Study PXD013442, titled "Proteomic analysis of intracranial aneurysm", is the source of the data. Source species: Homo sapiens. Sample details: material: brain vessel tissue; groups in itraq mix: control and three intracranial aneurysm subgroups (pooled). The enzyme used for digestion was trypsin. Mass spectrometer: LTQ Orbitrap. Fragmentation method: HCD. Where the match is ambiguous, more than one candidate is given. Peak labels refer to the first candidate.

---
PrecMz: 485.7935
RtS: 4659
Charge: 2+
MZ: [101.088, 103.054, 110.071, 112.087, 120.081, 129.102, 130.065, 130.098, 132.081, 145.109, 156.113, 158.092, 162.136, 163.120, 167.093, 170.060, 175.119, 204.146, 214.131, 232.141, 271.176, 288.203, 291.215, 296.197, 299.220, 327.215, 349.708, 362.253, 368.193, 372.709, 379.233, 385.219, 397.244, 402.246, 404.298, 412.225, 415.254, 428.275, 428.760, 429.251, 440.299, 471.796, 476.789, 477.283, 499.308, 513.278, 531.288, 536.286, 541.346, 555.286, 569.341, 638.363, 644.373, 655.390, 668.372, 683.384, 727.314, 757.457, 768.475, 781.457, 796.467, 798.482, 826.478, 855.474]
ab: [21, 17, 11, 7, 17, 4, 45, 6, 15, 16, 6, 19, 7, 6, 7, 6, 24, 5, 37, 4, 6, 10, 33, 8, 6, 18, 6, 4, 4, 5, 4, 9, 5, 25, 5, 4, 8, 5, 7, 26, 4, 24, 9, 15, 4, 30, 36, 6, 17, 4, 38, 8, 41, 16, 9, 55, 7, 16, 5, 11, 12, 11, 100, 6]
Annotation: 112.087 = Imm-R-NH3 | 145.109 = whole tag | 158.092 = y1-NH3 | 175.119 = y1 | 214.131 = b1 | 271.176 = y2-NH3 | 288.203 = y2 | 299.220 = a2 | 327.215 = b2 | 379.233 = y6²⁺ | 385.219 = y3-NH3 | 402.246 = y3 | 440.299 = b3 | 476.789 = parent-H2O²⁺ | 477.283 = parent-NH3²⁺ | 513.278 = y4-H2O | 531.288 = y4 | 541.346 = a4 | 569.341 = b4 | 644.373 = y5 | 655.390 = a5 | 683.384 = b5 | 757.457 = y6 | 768.475 = a6 | 796.467 = b6
Hits:
- [iTRAQ4plex]-S[Dehydrated]ILENLR, 90%
Modifications: an iTRAQ 4-plex tag on the N-terminus and dehydration on S1; Elemental formula: C40[13C]3H75N12[15N]O12; Precursor mass error: -0.5 ppm; Intensity explained: 49%; Backbone bonds with an ion: 6 of 6; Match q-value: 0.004; From protein: Fibrinogen beta chain (FGB, P02675); Position in protein: 200-206; Neutral mass: 969.572 Da; Residues whose order the peaks leave open: none